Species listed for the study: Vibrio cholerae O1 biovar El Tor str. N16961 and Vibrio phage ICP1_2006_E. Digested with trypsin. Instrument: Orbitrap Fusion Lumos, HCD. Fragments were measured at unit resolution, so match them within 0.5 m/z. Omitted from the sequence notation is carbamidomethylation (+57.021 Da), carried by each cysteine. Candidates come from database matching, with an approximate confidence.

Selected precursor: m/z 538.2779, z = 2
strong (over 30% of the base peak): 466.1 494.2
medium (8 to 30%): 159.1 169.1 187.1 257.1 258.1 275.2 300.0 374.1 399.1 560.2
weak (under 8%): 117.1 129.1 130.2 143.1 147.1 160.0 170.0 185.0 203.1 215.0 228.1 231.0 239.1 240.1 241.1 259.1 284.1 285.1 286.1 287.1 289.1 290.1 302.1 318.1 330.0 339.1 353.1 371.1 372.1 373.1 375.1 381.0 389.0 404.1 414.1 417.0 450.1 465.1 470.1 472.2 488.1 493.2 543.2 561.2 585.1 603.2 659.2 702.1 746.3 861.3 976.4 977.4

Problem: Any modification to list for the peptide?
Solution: No, none.

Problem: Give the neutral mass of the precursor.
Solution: The value is 1074.541 Da, the product of (m/z − 1.00728) and 2.

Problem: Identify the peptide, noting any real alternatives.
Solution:
* VDDSVWVQK, firm

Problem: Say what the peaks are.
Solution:
m/z 147.1: y1
m/z 275.2: y2
m/z 374.1: y3
m/z 560.2: y4
m/z 861.3: y7
m/z 976.4: y8
m/z 215.0: b2
m/z 330.0: b3
m/z 417.0: b4
m/z 129.1: y1-H2O
m/z 257.1: y2-H2O
m/z 258.1: y2-NH3
m/z 399.1: b4-H2O
m/z 187.1: a2
m/z 302.1: a3
m/z 159.1: immonium W
m/z 375.1: y3 iso1
m/z 561.2: y4 iso1
m/z 977.4: y8 iso1

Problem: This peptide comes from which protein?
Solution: Uncharacterized protein ORF70 (ORF70, F1D192, Vibrio phage), residues 84 to 92.